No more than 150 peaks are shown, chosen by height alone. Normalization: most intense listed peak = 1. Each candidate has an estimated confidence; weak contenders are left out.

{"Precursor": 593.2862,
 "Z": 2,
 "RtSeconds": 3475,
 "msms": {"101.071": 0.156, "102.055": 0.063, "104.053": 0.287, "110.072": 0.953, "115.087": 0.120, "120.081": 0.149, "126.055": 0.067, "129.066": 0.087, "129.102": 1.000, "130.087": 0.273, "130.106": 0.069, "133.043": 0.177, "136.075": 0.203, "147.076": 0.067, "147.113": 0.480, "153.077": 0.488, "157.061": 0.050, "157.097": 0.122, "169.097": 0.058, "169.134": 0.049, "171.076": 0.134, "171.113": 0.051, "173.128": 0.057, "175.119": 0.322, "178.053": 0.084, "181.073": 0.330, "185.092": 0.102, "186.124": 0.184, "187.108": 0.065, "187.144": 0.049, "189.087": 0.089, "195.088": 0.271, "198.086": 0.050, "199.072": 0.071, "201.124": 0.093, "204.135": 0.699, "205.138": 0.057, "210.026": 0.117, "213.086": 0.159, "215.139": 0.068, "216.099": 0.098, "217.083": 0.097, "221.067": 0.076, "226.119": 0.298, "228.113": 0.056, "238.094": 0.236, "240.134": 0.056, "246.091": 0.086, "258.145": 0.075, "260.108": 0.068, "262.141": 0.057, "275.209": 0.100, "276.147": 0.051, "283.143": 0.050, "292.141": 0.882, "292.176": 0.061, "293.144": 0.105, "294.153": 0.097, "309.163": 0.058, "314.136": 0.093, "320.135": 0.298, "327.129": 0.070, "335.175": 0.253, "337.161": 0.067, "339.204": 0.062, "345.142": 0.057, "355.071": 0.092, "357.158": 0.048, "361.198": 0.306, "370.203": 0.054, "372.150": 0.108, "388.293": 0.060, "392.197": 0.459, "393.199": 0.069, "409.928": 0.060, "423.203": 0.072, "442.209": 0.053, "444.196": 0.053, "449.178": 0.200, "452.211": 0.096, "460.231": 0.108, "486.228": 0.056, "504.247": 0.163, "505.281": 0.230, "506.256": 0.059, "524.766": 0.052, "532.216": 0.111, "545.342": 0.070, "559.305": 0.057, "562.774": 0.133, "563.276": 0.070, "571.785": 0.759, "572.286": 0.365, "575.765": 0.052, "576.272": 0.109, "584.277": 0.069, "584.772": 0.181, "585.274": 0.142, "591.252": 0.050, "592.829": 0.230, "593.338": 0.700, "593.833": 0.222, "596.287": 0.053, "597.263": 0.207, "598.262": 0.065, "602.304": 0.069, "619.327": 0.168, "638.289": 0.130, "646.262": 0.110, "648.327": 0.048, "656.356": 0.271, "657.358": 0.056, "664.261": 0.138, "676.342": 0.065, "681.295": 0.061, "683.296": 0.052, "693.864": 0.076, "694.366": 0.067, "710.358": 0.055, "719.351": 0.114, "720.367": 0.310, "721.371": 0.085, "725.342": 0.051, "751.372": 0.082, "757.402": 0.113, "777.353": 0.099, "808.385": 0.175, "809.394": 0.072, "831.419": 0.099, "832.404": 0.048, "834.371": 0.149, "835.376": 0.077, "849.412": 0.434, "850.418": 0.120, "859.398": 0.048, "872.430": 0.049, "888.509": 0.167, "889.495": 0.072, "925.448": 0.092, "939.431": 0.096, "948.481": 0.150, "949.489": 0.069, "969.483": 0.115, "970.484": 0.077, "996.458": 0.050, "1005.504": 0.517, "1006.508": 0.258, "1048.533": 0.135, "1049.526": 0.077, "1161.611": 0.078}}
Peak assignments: y1 +K 147.113; y2 +G 204.135; y3 +M 335.175; y4 +G 392.197; y5 +L 505.281; y6 +N 619.327; y7 +T 720.367; y8 +E 849.412; y9 +V 948.481; y10 +G 1005.504; b1 +[Carbamyl]-H 181.073; b2 +G 238.094; b3 +V 337.161; b6 +ETN 681.295; y1-18 129.102; y1-17 130.087; y2-18 186.124; y2-17 187.108; b7-17 777.353; b8-17 834.371; a1 153.077; parent-18^2 584.277; parent-17^2 584.772; int. GMG 246.091; int. ETN-18 327.129; int. ETN 345.142; imm. E 102.055; imm. M 104.053; imm. H 110.072; y1-18+i 130.106; y2+i 205.138; y4+i 393.199; parent-17^2+i 585.274; y7+i 721.371; b8-17+i 835.376; y8+i 850.418; y9+i 949.489; y10+i 1006.508
Candidate peptides:
#1 [Carbamyl]-HGVETNLGMGK (fairly confident, 90%)
Modifications: carbamylation on the N-terminus
Molecular formula: C48H80N16O17S
Bond coverage: 10 of 10
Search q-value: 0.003
Neutral mass: 1184.558 Da

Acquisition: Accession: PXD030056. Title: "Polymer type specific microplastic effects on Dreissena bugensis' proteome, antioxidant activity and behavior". Sample organism: Dreissena rostriformis bugensis. Conditions of this sample: material: digestive gland. Protease: trypsin. Analysis was carried out on Q Exactive HF-X.